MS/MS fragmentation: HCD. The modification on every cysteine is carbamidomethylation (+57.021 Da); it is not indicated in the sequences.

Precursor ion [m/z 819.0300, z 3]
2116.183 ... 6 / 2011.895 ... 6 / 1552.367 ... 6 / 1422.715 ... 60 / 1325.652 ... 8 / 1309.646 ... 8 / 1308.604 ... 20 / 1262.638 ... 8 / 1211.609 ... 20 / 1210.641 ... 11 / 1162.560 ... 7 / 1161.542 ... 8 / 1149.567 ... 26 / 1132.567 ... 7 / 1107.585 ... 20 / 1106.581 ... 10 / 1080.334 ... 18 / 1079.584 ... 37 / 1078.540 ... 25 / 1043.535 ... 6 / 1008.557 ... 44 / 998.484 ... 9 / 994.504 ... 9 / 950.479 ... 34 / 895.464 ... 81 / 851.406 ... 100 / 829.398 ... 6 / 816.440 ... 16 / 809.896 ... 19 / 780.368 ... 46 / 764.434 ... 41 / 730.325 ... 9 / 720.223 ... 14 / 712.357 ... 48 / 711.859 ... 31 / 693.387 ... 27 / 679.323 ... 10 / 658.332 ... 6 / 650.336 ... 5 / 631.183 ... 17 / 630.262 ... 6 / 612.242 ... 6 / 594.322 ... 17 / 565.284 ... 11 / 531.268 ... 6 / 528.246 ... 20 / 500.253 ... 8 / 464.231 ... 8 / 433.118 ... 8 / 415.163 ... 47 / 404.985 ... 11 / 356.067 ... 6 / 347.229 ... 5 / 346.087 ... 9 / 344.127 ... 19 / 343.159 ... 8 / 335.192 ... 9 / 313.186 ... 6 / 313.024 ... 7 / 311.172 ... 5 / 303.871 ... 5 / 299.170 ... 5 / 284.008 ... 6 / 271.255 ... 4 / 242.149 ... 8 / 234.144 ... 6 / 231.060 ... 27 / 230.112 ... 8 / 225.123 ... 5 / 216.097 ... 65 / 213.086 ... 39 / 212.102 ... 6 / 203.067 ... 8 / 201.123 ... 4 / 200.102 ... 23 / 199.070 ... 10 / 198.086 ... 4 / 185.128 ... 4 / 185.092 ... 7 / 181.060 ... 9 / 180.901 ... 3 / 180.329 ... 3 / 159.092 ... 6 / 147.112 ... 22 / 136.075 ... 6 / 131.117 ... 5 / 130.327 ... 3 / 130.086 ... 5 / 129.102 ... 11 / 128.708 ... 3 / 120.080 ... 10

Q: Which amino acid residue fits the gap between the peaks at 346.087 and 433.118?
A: The residue matching the gap of 87.031 is serine (S), residue mass 87.032.

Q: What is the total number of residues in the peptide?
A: Peptide length = 23 residues.

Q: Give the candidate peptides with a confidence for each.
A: DDDSSEAMNDILAQVATNTETSK 0.99

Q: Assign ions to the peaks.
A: y1 at 147.11, y2 at 234.14, y3 at 335.19, y4 at 464.23, y5 at 565.28, y6 at 679.32, y7 at 780.37, y8 at 851.41, y9 at 950.48, y10 at 1078.54, y11 at 1149.57, y12 at 1262.64, b2 at 231.06, b3 at 346.09, b4 at 433.12, b7 at 720.22, b10 at 1080.33, y1-H2O at 129.10, y1-NH3 at 130.09, y3-H2O++ at 159.09, b6-H2O at 631.18, a2 at 203.07, AQV internal at 299.17, LAQ internal at 313.19, NDI internal at 343.16

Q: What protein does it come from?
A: AP-1 complex subunit gamma-1 (AP1G1, O43747), residues 260 to 282.